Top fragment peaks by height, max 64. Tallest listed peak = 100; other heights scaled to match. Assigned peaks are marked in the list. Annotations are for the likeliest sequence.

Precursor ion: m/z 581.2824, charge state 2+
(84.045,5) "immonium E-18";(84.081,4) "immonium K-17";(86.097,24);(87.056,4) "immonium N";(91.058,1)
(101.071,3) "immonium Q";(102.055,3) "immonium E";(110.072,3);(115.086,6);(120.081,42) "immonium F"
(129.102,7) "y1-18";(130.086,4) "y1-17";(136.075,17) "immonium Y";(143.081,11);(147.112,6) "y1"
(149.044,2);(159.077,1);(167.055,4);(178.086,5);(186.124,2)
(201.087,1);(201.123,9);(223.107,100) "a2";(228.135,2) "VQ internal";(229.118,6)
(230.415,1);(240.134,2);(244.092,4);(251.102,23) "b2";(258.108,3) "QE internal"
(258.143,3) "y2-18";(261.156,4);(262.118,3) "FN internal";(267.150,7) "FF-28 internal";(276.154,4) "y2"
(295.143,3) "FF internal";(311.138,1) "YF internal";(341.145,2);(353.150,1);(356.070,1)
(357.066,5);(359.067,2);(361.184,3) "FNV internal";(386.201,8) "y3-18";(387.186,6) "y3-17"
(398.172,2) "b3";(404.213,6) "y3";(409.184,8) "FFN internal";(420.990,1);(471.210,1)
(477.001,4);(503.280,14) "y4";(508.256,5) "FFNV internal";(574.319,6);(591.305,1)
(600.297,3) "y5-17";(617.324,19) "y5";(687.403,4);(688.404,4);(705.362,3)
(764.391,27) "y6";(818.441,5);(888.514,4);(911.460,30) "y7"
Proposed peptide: SYFFNVQEK, very strong, 99%
Modifications: none | Formula: C55H76N12O16 | Explained intensity: 74% | Observed mass: 1160.550 Da | Residues the ladder does not order: S1-Y2

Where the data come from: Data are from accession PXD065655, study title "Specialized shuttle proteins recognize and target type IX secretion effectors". The sample was obtained from Flavobacterium johnsoniae. Protease: trypsin. Recorded on Q Exactive Plus. Fragments with a clear isotope pattern were recalculated as singly charged ions.